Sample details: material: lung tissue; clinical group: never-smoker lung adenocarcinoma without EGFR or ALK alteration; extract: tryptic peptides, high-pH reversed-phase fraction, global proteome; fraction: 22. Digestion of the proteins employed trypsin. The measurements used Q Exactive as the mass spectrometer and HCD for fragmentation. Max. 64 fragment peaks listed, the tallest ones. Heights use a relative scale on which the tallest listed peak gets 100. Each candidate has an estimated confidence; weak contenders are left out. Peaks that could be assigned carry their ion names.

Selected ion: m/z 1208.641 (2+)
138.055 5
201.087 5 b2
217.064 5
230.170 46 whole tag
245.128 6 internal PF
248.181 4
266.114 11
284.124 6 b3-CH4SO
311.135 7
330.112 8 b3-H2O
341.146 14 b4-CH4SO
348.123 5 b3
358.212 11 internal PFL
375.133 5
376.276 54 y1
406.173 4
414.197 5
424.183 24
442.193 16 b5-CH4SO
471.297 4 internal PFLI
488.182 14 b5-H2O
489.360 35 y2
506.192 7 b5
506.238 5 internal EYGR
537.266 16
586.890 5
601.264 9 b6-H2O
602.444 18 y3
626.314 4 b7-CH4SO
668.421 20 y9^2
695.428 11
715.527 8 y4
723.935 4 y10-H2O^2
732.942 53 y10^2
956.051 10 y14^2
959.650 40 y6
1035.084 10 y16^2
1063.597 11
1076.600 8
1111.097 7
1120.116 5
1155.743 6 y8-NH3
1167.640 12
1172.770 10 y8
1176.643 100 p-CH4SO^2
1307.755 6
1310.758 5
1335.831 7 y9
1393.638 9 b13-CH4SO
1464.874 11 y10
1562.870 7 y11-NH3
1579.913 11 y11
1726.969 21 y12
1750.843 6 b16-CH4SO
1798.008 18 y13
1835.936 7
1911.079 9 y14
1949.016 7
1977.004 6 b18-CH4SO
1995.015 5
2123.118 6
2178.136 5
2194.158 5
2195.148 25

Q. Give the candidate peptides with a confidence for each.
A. (+42.01)-ASM(+15.99)GTLAFDEYGRPFLIIK(+229.16) [confident, 99%]

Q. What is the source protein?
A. T-complex protein 1 subunit epsilon (CCT5, P48643), residues 2 to 20.

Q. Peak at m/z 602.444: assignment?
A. m/z 602.444 is identified as y3, representing the last 3 residues (IIK), charge 1+.

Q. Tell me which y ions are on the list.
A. y1, y2, y3, y4, y6, y8, y9, y10, y11, y12, y13, y14 and y16.

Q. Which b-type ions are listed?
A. b2, b3 and b5.